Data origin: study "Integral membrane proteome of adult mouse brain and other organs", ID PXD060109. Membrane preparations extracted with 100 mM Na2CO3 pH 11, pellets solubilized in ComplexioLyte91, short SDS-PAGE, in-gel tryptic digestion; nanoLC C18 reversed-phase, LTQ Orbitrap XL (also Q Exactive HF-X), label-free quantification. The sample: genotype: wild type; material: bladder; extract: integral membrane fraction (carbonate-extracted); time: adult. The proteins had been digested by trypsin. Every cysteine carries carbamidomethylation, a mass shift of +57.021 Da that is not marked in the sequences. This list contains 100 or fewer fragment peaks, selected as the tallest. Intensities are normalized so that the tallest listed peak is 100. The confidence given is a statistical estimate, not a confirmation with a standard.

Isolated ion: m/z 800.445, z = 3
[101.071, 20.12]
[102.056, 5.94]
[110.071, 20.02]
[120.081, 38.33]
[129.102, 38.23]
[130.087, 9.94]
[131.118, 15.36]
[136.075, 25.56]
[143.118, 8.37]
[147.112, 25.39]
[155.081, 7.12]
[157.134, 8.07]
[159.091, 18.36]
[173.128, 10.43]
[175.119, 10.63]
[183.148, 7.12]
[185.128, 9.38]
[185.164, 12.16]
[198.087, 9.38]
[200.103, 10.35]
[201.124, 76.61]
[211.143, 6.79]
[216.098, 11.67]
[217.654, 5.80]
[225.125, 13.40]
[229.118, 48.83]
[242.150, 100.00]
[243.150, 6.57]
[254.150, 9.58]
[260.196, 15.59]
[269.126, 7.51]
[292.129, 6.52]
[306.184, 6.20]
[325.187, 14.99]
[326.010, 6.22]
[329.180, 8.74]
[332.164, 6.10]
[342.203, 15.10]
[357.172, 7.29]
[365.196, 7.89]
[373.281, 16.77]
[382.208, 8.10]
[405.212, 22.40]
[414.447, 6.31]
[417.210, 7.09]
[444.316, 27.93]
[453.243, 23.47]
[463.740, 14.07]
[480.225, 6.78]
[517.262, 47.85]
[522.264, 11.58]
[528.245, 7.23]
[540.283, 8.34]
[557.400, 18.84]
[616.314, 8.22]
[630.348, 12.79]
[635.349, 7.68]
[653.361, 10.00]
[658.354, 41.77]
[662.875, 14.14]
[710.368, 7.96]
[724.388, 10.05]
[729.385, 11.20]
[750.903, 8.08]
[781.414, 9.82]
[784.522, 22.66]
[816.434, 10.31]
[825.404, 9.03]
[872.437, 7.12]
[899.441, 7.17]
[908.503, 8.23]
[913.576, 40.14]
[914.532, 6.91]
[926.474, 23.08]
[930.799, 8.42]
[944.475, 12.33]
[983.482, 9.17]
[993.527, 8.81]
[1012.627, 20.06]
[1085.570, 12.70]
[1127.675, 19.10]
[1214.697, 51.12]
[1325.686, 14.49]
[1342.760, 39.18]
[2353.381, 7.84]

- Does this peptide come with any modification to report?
  The answer is no.

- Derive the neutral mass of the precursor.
  Taking the proton mass 1.00728 off the m/z and then multiplying by 3 gives 2398.313 Da.

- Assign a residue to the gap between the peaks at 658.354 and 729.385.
  With a residue mass of 71.037, alanine (A) matches the gap of 71.031.

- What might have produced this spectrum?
  IQYPGVAQSIQSDVENLLALLK, confident

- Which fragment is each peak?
  Q immonium at 101.071, E immonium at 102.056, y1-H2O at 129.102, y1-NH3 at 130.087, Y immonium at 136.075, y1 at 147.112, internal PG at 155.081, internal LA-CO at 157.134, internal SI-CO at 173.128, internal LA at 185.128, internal QS-H2O at 198.087, internal AQ at 200.103, internal SI at 201.124, internal QS at 216.098, b2-NH3 at 225.125, internal VE at 229.118, b2 at 242.150, internal PGV at 254.150, y2 at 260.196, internal QY at 292.129, internal PGVA at 325.187, internal QSI at 329.180, y3 at 373.281, b3 at 405.212, internal YPGV at 417.210, y4 at 444.316, internal PGVAQ at 453.243, y5 at 557.400, b6 at 658.354, y12-H2O(2+) at 662.875, b7 at 729.385, y7 at 784.522, y8 at 913.576, b9-H2O at 926.474, b9 at 944.475, y9 at 1012.627, y10 at 1127.675, y11 at 1214.697, y12 at 1342.760

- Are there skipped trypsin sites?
  No.

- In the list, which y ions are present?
  y1, y2, y3, y4, y5, y7, y8, y9, y10, y11 and y12.

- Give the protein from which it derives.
  Atypical kinase COQ8B, mitochondrial (Coq8b, Q566J8), residues 239 to 260.

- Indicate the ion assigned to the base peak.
  The signal at m/z 242.150 corresponds to b2, namely the first 2 residues (IQ), charge 1+.